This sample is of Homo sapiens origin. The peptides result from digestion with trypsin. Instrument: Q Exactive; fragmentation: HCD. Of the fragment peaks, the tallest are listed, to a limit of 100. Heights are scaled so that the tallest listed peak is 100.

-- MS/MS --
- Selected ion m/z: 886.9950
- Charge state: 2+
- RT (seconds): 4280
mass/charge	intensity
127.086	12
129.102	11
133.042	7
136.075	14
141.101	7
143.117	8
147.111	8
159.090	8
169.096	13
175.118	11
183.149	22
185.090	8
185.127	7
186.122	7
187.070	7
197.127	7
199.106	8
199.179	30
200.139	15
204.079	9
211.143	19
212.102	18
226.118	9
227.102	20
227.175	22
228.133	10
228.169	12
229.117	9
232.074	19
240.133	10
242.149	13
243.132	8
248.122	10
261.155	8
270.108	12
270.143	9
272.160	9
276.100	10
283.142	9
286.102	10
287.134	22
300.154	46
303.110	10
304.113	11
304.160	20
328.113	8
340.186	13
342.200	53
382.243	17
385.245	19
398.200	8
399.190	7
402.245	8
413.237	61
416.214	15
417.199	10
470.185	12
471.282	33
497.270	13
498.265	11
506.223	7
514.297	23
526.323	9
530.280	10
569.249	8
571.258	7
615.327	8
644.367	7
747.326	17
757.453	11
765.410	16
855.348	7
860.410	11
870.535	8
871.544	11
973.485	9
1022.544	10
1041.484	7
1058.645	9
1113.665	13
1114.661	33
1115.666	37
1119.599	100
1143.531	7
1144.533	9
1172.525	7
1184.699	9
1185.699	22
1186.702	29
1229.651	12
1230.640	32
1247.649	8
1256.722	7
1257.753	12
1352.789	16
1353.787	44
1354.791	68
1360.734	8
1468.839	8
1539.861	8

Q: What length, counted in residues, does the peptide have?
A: It contains 16 residues.

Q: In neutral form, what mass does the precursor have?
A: Neutral mass: 1771.975 Da; formula: (m/z − 1.00728) × 2.

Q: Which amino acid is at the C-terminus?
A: Lysine (K).

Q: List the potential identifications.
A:
* LIDAIQPGSINYDLLK | 99%

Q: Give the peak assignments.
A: y1-H2O 129.102, imm. Y 136.075, y1 147.111, a2 199.179, b2 227.175, IDA internal 300.154, b3 342.200, a4 385.245, b4 413.237, y4-NH3 471.282, INYD internal 506.223, b5 526.323, y11-H2O++ 615.327, y6 765.410, y9 1022.544, y10 1119.599, y11-H2O 1229.651, y11-NH3 1230.640, y11 1247.649, y12 1360.734

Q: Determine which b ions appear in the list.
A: b2, b3, b4 and b5.